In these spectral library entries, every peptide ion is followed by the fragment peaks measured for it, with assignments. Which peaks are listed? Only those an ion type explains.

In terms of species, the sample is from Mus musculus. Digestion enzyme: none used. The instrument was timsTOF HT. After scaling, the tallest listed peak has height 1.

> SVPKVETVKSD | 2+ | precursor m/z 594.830
349.17 (0.22)(y3) 454.26 (0.09)(internal PKVE)
492.78 (0.10)(y9-H2O++) 501.78 (1.00)(y9++)
549.29 (0.08)(y5) 654.38 (0.19)(internal PKVETV)
723.40 (0.15)(b7-H2O) 741.42 (0.05)(b7)
777.40 (0.22)(y7) 840.47 (0.05)(b8)
887.48 (0.04)(y8-H2O) 905.49 (0.06)(y8)
1002.55 (0.25)(y9)
How sure: secure

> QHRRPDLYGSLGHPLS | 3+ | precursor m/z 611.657
289.67 (0.03)(b4++) 316.18 (0.22)(y3)
387.19 (0.06)(b6-NH3++) 395.71 (0.14)(b6++)
435.23 (0.03)(y4-H2O) 596.81 (0.05)(b10-H2O++)
605.65 (0.17)(precursor-H2O+++) 605.80 (0.08)(b10++)
605.98 (0.28)(precursor-NH3+++) 662.35 (0.03)(b11++)
675.38 (0.10)(b5) 690.86 (0.80)(b12++)
759.39 (1.00)(b13++) 767.40 (0.04)(y8)
1043.55 (0.10)(y10)
How sure: secure

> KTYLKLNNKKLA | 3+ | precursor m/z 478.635
331.24 (0.14)(y3) 344.22 (0.13)(y6++)
400.76 (0.11)(y7++) 464.80 (0.18)(y8++)
472.63 (0.21)(precursor-H2O+++) 472.96 (0.56)(precursor-NH3+++)
473.29 (0.97)(precursor-NH3+++ isotope) 543.33 (0.10)(b9-H2O++)
552.34 (0.49)(b9++) 602.88 (0.51)(y10++)
603.37 (0.71)(y10++ isotope) 616.38 (0.13)(b10++)
644.88 (0.12)(y11-NH3++) 653.40 (0.88)(y11++)
653.90 (1.00)(y11++ isotope) 687.41 (0.12)(y6)
800.50 (0.11)(y7) 975.55 (0.16)(b8)
How sure: secure

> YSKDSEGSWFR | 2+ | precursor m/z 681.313
379.20 (0.14)(b3) 494.23 (0.10)(b4)
547.76 (0.13)(y9-NH3++) 556.27 (0.73)(y9++)
563.26 (0.27)(b5-H2O) 595.29 (0.10)(y4)
599.78 (0.70)(y10++) 634.31 (0.06)(y5-H2O)
652.33 (0.32)(y5) 672.31 (1.00)(precursor-H2O++)
692.30 (0.10)(b6-H2O) 710.30 (0.24)(b6)
781.37 (0.10)(y6) 868.39 (0.31)(y7)
966.39 (0.12)(y8-NH3) 983.43 (0.72)(y8)
1111.51 (0.12)(y9)
How sure: secure